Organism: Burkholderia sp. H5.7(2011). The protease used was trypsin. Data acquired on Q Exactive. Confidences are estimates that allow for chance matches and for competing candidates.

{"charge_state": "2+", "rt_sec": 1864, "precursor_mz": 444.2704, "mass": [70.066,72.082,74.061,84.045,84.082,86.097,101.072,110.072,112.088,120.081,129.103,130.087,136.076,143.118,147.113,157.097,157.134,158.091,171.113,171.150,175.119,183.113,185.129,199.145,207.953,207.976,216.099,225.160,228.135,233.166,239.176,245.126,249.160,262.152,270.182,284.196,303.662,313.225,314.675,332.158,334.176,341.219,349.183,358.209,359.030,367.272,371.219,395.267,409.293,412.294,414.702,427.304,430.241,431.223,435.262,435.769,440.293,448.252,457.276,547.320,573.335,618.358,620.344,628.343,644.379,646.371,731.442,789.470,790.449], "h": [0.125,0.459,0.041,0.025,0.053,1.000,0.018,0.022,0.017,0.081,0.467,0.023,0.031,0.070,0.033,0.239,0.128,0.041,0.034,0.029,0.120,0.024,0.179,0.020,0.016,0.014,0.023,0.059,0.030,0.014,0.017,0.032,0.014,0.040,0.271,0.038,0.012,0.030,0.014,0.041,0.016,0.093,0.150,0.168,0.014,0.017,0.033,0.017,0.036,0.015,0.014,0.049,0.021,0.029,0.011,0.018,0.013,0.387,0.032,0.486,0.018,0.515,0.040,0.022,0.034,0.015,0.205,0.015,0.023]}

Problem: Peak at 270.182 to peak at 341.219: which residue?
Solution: The residue matching the gap of 71.037 is alanine (A), residue mass 71.037.

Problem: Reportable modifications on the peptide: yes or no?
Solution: No, none.

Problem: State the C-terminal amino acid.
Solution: Arginine, R.

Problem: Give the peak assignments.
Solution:
175.119 → y1
262.152 → y2
349.183 → y3
448.252 → y4
547.320 → y5
618.358 → y6
731.442 → y7
157.097 → b2
270.182 → b3
341.219 → b4
158.091 → y1-NH3
245.126 → y2-NH3
332.158 → y3-NH3
430.241 → y4-H2O
431.223 → y4-NH3
129.103 → a2
313.225 → a4
435.262 → prec-H2O++
143.118 → int. AV-CO
157.134 → int. LA-CO
171.113 → int. AV
171.150 → int. VV-CO
185.129 → int. LA
199.145 → int. VV
284.196 → int. VLA
72.082 → immonium V
86.097 → immonium L/I
112.088 → immonium R-NH3

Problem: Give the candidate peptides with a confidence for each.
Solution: GVLAVVSSR 0.99

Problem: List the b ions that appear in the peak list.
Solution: b2, b3 and b4.

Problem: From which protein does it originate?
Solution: Short chain dehydrogenase (C5615_01390, A0A2S8J5J2, Burkholderia cepacia), residues 123 to 131 (not unique: other genes encoding it, 21).

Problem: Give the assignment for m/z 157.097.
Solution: The peak at m/z 157.097 comes from b2, that is, the first 2 residues (GV), charge 1+.

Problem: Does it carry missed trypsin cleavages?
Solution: No, none.